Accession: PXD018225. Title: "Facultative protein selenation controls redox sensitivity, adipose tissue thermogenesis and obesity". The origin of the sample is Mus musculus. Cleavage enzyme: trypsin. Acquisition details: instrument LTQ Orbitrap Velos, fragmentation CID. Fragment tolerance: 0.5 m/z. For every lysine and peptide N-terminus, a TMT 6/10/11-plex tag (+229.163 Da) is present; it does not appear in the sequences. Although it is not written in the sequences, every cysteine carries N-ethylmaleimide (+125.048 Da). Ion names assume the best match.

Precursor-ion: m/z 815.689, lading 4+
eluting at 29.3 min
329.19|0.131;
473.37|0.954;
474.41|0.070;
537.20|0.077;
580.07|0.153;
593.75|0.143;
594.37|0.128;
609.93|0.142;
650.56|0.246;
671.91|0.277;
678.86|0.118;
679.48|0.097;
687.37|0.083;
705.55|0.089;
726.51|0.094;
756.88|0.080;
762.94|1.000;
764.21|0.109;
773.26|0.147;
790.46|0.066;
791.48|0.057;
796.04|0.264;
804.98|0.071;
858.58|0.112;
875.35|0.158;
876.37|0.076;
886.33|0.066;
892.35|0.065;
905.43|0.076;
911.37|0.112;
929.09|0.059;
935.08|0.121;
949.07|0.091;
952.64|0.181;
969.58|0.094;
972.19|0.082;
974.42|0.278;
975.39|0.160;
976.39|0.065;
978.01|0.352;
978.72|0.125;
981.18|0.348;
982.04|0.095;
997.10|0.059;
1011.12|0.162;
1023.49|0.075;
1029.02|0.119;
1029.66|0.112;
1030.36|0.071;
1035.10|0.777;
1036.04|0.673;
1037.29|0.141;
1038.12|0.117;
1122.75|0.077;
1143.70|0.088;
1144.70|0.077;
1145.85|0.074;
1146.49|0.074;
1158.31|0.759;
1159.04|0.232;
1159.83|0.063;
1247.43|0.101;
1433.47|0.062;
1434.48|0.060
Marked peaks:
329.19  y3
473.37  b5++
537.20  b7++
593.75  b8++
650.56  b9++
671.91  b14+++
678.86  b10++
687.37  y7
705.55  b15+++
762.94  b17+++
773.26  b3
796.04  b18+++
875.35  y9
876.37  y9 iso1
892.35  b21+++
911.37  b22+++
935.08  b23+++
949.07  y25+++
952.64  y17++
974.42  y10
975.39  y10 iso1
978.01  b24+++
981.18  y18++
997.10  b25+++
1037.29  y19++
1122.75  y21++
1143.70  b17++
1146.49  y12
1158.31  y22++
1247.43  y13
1433.47  y15
1434.48  y15 iso1
Ranking:
- GEKGDAGLLGP(+15.99)KGETGDVGMTGAEGPR, favoured
- GEKGDAGLLGPKGETGDVGM(+15.99)TGAEGPR, outside chance
Measured neutral mass: 3258.727 Da